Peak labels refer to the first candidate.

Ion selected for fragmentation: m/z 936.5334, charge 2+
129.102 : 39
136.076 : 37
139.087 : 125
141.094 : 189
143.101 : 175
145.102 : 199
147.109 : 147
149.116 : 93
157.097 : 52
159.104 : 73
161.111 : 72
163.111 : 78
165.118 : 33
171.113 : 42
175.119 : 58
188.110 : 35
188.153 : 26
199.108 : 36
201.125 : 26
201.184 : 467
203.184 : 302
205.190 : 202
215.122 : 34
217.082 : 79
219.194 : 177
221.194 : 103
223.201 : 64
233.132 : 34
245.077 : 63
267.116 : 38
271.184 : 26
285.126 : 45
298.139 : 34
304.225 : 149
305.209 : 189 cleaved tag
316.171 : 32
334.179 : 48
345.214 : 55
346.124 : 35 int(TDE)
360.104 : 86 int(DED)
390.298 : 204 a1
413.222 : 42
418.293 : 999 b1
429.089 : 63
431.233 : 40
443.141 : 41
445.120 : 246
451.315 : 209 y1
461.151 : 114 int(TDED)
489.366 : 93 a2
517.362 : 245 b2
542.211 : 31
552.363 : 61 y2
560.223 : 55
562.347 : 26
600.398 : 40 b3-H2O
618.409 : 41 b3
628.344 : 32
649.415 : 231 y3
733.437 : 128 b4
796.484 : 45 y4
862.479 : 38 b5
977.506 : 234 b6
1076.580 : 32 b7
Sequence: [iTRAQ8plex]-LVTDEDVFPTK[iTRAQ8plex] - 0.99
Elemental formula: C71[13C]14H138N18[15N]2O26
Calculated monoisotopic mass: 1871.0502 Da
Precursor error: +1.1 ppm
Share of listed intensity explained: 43%
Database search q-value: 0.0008
From protein: MOB kinase activator 2 (Mob2, A0ABK0LBN8)
Measured neutral mass: 1871.052 Da

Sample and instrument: The sample originates from Rattus rattus. Recorded for this sample: material: INS-1E insulinoma cells; strain: INS-1E. The proteins were cleaved with trypsin. Fragmentation by HCD; spectra measured on LTQ Orbitrap Velos.